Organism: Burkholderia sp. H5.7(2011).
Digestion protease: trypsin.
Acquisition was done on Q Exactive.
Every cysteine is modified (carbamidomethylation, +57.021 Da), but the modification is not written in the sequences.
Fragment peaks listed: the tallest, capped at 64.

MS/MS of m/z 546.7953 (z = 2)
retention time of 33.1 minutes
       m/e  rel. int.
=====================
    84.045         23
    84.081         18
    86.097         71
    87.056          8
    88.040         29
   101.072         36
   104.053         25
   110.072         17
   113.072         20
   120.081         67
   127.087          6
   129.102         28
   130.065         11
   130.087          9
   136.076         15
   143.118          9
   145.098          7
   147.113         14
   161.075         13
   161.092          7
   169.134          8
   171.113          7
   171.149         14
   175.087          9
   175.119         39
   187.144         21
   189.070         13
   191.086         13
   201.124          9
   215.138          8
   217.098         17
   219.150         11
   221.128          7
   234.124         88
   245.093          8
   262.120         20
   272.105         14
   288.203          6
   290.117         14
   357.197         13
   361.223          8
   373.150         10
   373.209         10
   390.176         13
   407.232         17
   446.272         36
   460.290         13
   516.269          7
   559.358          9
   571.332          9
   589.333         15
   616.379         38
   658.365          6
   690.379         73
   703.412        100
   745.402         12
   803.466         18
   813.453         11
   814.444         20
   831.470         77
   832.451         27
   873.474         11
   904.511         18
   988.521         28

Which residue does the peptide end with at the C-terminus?
That is arginine (R).

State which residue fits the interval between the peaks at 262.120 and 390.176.
The interval measures 128.056 and matches glutamine (Q), residue mass 128.059.

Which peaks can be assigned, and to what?
175.119 -> y1; 288.203 -> y2; 446.272 -> y4; 559.358 -> y5; 616.379 -> y6; 703.412 -> y7; 831.470 -> y8; 262.120 -> b2; 390.176 -> b3; 813.453 -> y8-H2O; 814.444 -> y8-NH3; 407.232 -> y8-H2O++; 245.093 -> b2-NH3; 373.150 -> b3-NH3; 87.056 -> a1; 234.124 -> a2; 143.118 -> int GL-CO; 171.113 -> int GL; 187.144 -> int TL-CO; 215.138 -> int TL; 84.045 -> Imm-Q-NH3; 86.097 -> Imm-L/I; 101.072 -> Imm-Q; 120.081 -> Imm-F

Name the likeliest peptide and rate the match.
* NFQSGLGTLR	0.99

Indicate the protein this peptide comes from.
oligopeptidase A (prlC, A0AAE8NKP7, Burkholderia cepacia), residues 579 to 588; number of other genes with the same peptide: 16.